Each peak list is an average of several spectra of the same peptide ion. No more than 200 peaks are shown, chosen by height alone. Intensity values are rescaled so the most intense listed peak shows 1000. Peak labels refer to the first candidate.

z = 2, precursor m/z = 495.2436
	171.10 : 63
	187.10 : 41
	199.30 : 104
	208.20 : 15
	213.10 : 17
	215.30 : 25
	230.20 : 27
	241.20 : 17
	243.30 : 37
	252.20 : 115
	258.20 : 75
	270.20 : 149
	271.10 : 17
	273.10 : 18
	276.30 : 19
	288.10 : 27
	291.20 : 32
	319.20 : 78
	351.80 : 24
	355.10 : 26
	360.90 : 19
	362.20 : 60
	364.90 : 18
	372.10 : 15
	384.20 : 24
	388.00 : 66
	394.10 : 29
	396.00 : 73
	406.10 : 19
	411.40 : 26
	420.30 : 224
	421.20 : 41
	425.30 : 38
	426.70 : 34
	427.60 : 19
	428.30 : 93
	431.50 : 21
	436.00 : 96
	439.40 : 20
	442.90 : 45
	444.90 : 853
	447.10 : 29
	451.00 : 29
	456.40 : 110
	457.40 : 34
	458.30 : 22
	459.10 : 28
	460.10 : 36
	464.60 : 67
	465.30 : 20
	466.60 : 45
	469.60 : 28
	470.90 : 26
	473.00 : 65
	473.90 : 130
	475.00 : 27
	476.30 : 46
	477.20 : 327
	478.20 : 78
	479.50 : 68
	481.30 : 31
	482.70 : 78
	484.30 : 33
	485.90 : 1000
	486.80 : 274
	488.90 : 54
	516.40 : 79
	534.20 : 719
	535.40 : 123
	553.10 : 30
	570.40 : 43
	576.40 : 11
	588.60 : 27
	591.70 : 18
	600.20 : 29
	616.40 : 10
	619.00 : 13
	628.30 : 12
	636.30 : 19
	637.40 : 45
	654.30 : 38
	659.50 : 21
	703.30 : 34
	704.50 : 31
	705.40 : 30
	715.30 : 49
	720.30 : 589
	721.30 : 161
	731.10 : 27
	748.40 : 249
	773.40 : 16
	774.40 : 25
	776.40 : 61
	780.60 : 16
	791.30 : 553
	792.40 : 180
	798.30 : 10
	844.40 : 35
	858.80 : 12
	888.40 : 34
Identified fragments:
319.20,y(3)
420.30,y(4)
534.20,y(5)
720.30,y(6)
791.30,y(7)
888.40,y(8)
444.90,y(8)++
199.30,b(2)
270.20,b(3)
456.40,b(4)
570.40,b(5)
774.40,y(7)-NH3
436.00,y(8)-H2O++
252.20,b(3)-H2O
654.30,b(6)-NH3
171.10,a(2)
428.30,a(4)
485.90,precursor-H2O++
421.20,y(4) isotope
457.40,b(4) isotope
721.30,y(6) isotope
792.40,y(7) isotope
What it could be:
1) TPAWNTGSR, probability 99%
Molecular formula: C42H64N14O14; Calculated monoisotopic mass: 988.4726 Da; Matched intensity: 60%; Bonds covered: 6 of 8; Protein's organism: Schizosaccharomyces pombe; Order taken from the database: G7-R9

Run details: Derived from Schizosaccharomyces pombe. Fragmented by CID. Low-resolution MS/MS; allow 0.5 m/z on fragment masses.